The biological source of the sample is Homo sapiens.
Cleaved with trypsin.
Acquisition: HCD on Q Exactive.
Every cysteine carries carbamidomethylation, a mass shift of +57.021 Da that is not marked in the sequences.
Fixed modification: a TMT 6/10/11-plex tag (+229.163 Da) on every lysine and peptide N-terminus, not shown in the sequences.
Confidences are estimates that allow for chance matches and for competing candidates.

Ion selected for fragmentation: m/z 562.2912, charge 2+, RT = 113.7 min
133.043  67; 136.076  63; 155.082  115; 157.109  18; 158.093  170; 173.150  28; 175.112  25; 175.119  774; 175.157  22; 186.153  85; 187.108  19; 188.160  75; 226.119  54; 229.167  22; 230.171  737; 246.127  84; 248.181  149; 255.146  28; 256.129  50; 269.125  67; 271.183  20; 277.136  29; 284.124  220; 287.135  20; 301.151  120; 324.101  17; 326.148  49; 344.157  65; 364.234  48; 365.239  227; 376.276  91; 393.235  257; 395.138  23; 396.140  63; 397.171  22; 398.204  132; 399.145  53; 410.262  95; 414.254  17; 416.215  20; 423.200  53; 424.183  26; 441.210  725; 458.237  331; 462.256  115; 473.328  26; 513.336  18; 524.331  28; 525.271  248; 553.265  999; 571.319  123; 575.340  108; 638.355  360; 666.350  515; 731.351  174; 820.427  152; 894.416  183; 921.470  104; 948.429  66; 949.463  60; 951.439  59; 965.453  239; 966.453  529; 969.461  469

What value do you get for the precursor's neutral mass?
1122.568 Da = 2 × (m/z − 1.00728).

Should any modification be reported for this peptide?
Modifications to report: none.

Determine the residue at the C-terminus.
Arginine, written R.

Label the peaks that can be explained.
175.119 = y1, 458.237 = y4, 571.319 = y5, 731.351 = y6, 393.235 = b1, 553.265 = b2, 666.350 = b3, 820.427 = b5, 949.463 = b6, 157.109 = y1-18, 158.093 = y1-17, 287.135 = y2-17, 344.157 = y3-17, 441.210 = y4-17, 365.239 = a1, 525.271 = a2, 638.355 = a3, 921.470 = a6, 155.082 = int(PG), 284.124 = int(PGE), 133.043 = imm. C(cam), 136.076 = imm. Y, 230.171 = cleaved tag

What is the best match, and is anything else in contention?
{"YCIPGER": 0.98}

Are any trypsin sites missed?
None.

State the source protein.
Exosome complex component CSL4 (EXOSC1, Q9Y3B2), residues 7 to 13.

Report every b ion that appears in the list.
b1, b2, b3, b5 and b6.

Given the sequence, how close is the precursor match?
Taking 562.2920 as the calculated m/z, the error equals -1.4 ppm.